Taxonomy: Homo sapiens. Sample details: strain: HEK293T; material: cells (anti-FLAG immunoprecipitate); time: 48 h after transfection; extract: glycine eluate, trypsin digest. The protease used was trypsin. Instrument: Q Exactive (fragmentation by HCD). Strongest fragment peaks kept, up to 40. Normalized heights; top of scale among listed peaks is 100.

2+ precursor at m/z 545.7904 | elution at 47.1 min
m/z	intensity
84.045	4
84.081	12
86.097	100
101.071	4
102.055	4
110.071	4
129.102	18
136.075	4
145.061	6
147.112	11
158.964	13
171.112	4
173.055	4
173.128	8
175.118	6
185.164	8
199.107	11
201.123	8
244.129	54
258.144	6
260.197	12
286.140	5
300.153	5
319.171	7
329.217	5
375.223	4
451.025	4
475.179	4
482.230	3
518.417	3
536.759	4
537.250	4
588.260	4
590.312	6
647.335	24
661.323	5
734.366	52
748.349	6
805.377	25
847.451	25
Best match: SGVISGGASDLK 99%
Chemical formula: C45H79N13O18; Mass error: -0.3 ppm; Matched intensity: 70%; Protein match: Structural maintenance of chromosomes protein 1A (SMC1A, Q14683); Protein positions: 649-660; Neutral mass: 1089.566 Da
Fragment assignments: 147.112 y1, 260.197 y2, 375.223 y3, 590.312 y6, 647.335 y7, 734.366 y8, 847.451 y9, 145.061 b2, 244.129 b3, 129.102 y1-18, 173.128 internal IS-28, 201.123 internal IS, 258.144 internal ISG, 84.081 immonium K-17, 86.097 immonium L/I
Probable second peptide in the scan: DGLGSDNIGSR, 2+, precursor 545.76. Ions: 173.055 b2, 175.118 y1, 286.140 b3, 319.171 y3, 661.323 y6, 805.377 y8